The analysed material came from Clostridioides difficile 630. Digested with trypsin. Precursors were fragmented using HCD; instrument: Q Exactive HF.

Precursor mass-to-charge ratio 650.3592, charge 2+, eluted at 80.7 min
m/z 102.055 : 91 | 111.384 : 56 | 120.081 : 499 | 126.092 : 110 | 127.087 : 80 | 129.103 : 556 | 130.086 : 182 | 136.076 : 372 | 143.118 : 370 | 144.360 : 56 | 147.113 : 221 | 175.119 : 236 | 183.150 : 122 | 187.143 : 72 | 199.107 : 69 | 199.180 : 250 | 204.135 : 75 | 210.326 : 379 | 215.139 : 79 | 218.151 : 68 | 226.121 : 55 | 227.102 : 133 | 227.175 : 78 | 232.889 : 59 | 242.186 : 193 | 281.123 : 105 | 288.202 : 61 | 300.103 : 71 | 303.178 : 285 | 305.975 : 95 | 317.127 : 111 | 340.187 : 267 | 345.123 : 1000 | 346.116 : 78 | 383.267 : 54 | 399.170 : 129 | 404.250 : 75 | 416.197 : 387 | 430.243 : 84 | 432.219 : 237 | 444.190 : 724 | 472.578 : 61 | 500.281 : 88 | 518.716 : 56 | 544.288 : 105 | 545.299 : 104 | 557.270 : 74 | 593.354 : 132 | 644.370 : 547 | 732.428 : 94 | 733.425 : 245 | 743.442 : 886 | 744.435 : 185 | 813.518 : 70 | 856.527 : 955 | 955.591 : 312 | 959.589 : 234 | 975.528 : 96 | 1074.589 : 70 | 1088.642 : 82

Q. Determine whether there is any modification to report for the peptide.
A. Yes. Modification(s): acetylation on the N-terminus.

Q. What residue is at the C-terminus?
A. R, that is, arginine.

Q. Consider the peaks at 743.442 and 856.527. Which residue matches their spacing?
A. Peak-to-peak difference 113.085; matches leucine or isoleucine (L/I), residue mass 113.084.

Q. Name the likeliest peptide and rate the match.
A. [Acetyl]-MGNVLVVIEQR
Assignment confidence: 99%

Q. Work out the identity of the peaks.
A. 102.055 (imm E) | 175.119 (y1) | 303.178 (y2) | 317.127 (a3) | 345.123 (b3) | 416.197 (a4) | 432.219 (y3) | 444.190 (b4) | 545.299 (y4) | 557.270 (b5) | 644.370 (y5) | 743.442 (y6) | 856.527 (y7) | 955.591 (y8)

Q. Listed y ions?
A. y1, y2, y3, y4, y5, y6, y7 and y8.